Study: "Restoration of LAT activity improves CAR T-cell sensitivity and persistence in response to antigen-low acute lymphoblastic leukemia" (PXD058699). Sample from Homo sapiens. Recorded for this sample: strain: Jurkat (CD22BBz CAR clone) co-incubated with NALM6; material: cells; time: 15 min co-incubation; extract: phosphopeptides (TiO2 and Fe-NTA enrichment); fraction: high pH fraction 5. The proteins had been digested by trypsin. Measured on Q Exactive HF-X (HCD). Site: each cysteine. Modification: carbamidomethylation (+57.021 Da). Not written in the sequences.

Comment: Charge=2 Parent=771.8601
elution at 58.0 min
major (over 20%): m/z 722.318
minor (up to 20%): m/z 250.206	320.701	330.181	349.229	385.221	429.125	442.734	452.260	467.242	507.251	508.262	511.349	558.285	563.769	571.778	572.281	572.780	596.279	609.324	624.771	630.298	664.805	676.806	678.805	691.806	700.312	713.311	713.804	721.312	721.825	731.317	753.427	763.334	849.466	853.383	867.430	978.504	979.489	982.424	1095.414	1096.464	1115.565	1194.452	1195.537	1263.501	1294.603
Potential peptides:
* S(ph)FLHEQEENVVK(+4): 99%
Elemental formula: C64H96[2H]4N17O25P
Theoretical neutral mass: 1541.7065 Da
Precursor error: -0.5 ppm
Backbone bonds with an ion: 5 of 11
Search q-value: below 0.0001
Source protein: Ras GTPase-activating-like protein IQGAP2 (IQGAP2, Q13576)
Residues: 685-696
Organism: Homo sapiens
Precursor neutral mass: 1541.706 Da
Order not shown by the fragments: S1-L3, Q6-N9, V11-K12
Matched peaks:
| m/z | ion |
|---|---|
| 250.206 | y2 |
| 330.181 | b3-98 |
| 467.242 | b4-98 |
| 558.285 | y9(2+) |
| 596.279 | b5-98 |
| 849.466 | y7 |
| 853.383 | b7-98 |
| 978.504 | y8 |
| 982.424 | b8-98 |
| 1096.464 | b9-98 |
| 1115.565 | y9 |
| 1194.452 | b9 |
| 1195.537 | b10-98 |
| 1294.603 | b11-98 |